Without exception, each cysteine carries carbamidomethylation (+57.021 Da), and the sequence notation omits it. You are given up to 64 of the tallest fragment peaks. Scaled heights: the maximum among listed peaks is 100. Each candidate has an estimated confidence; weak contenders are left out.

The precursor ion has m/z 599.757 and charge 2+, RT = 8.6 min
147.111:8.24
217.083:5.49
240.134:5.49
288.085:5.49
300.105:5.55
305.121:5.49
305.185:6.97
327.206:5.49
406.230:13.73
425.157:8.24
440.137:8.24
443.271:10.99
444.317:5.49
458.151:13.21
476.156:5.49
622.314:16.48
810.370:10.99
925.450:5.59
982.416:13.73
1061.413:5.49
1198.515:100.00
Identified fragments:
147.111: y1
217.083: b2
305.185: y3
406.230: y4
458.151: b5-H2O
476.156: b5
622.314: y6
810.370: y8
982.416: y10
Proposed sequence: TDGDSTTDTASK
Confidence: very strong, 99%
Next best: none
Modifications: none
Explained intensity: 35%
Bonds covered: 7 of 11
Order not shown by the fragments: T1-D2, G3-D4, T7-D8, A10-S11

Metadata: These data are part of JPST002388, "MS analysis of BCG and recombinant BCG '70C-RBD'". Recorded for this sample: organism: Mycobacterium bovis BCG; medium: Sauton medium; extract: SDS-PAGE gel band, in-gel trypsin digest. The digest was prepared with trypsin. Spectra were acquired on TripleTOF 5600.